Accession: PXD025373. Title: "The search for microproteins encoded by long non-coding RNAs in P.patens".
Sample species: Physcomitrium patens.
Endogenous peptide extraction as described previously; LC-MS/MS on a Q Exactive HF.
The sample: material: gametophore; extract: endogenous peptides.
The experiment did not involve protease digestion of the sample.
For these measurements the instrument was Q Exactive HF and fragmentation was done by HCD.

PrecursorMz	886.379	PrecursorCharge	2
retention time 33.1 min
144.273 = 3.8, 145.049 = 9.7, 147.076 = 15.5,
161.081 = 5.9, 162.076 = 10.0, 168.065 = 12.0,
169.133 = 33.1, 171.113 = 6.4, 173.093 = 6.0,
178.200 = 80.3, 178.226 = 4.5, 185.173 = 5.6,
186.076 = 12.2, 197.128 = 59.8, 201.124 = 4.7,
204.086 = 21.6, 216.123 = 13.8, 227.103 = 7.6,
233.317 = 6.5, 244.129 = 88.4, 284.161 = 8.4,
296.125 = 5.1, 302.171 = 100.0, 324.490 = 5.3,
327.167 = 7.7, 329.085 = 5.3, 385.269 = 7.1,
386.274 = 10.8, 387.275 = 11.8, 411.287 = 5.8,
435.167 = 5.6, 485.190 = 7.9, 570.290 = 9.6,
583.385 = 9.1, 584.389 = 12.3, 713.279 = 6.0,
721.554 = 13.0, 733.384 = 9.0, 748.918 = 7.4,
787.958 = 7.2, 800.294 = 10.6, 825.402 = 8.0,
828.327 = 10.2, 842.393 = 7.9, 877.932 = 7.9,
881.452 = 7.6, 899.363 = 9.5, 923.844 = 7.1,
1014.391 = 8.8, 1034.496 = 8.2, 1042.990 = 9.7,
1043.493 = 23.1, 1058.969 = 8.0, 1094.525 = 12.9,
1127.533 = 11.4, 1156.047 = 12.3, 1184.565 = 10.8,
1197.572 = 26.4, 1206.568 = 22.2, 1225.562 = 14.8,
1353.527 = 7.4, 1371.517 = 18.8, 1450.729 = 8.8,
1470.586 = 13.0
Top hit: VDPEEEEADNDAGVPVS
Confidence in the match: good
Theoretical neutral mass: 1770.7432 Da | Matched intensity: 18% | Cleavages seen: 5 of 16 | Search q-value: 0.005 | Source protein: Uncharacterized protein (PHYPA_027770, A0A2K1IIH6) | Residues: 145-161 | Measured neutral mass: 1770.743 Da
Interpreted peaks:
  284.161 a3
  302.171 y3
  828.327 b7
  899.363 b8
  1014.391 b9
  1371.517 b13
  1470.586 b14